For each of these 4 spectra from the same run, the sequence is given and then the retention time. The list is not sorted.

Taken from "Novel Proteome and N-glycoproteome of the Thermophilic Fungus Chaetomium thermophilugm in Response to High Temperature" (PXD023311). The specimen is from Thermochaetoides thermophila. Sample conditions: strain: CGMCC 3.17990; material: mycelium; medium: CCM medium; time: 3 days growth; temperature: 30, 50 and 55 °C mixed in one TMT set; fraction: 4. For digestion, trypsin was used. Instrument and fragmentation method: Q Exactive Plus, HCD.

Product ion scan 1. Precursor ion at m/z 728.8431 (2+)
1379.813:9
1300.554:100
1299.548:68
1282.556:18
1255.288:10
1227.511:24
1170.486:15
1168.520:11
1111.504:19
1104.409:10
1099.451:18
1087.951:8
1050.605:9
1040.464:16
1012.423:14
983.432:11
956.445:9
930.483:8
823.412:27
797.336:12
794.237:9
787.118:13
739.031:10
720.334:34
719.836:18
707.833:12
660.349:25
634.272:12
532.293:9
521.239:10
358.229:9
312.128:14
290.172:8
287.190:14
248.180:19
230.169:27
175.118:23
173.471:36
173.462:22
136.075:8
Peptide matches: {"[+229.1629]-GASSQYC[+57.0215]GAGNR": 0.99}
Fragment ions: 720.334: p-NH3(2+) | 230.169: tag ion | 823.412: b6 | 660.349: b5 | 175.118: y1 | 1111.504: b9 | 1099.451: y10 | 719.836: p-H2O(2+) | 1282.556: b11 | 1040.464: b8 | 1170.486: y11 | 1012.423: y9 | 287.190: b1 | 634.272: y6 | 797.336: y7 | 1168.520: b10 | 983.432: b7 | 532.293: b4 | 358.229: b2 | 136.075: Y immonium
Recorded at 7.5 min

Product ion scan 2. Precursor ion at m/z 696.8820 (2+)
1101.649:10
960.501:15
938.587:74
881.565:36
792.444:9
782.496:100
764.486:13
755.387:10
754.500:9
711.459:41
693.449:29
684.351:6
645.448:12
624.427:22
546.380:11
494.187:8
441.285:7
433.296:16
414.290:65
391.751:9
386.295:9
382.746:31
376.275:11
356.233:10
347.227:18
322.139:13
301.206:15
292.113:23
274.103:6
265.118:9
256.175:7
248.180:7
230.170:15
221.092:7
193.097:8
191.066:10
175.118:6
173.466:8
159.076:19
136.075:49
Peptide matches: {"[+229.1629]-AIPLSAVGYTGD": 0.99}
Fragment ions: 782.496: b6 | 938.587: b8 | 414.290: b2 | 136.075: Y immonium | 711.459: b5 | 881.565: b7 | 693.449: b5-H2O | 292.113: y3 | 624.427: b4 | 159.076: internal SA | 301.206: b1 | 230.170: tag ion | 764.486: b6-H2O | 322.139: internal GYT | 1101.649: b9 | 191.066: y2 | 265.118: internal YT | 754.500: a6 | 386.295: a2 | 193.097: internal GY-CO | 494.187: y5-H2O | 221.092: internal GY | 274.103: y3-H2O
Recorded at 27.9 min

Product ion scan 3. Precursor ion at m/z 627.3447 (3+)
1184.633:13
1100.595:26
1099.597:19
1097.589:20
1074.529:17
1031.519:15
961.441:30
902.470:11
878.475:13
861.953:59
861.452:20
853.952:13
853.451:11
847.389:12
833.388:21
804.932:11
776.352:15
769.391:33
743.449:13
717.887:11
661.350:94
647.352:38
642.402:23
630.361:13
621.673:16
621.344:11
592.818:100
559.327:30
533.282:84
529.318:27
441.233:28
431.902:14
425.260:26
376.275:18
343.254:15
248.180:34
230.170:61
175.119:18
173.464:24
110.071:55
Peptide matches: {"[+229.1629]-ITDATGNEYGK[+229.1629]PR": 0.99}
Fragment ions: 661.350: y10(2+) | 230.170: tag ion | 769.391: y12(2+) | 559.327: b3 | 425.260: y5(2+) | 175.119: y1 | 621.673: p-NH3(3+) | 1031.519: b8 | 343.254: b1 | 630.361: b4 | 853.952: b12(2+)+i | 902.470: b7 | 621.344: p-H2O(3+) | 804.932: b11(2+) | 853.451: b12(2+)
Recorded at 13.7 min

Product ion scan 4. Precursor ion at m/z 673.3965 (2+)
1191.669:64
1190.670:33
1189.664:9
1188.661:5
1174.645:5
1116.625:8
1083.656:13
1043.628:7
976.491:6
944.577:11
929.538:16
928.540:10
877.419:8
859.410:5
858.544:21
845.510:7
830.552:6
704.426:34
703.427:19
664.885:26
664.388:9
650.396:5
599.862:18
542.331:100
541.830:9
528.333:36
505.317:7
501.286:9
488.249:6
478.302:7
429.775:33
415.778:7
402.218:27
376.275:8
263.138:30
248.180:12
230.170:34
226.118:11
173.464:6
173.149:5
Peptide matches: {"[+229.1629]-GDVK[+229.1629]PQPF": 0.95}
Fragment ions: 542.331: b6(2+) | 230.170: tag ion | 429.775: b4(2+) | 263.138: y2 | 402.218: b2 | 664.885: p-NH3(2+) | 858.544: b4 | 1083.656: b6 | 944.577: y6 | 226.118: internal PQ | 664.388: p-H2O(2+) | 501.286: b3 | 845.510: y5 | 478.302: b5(2+) | 830.552: a4 | 488.249: y4
Recorded at 19.0 min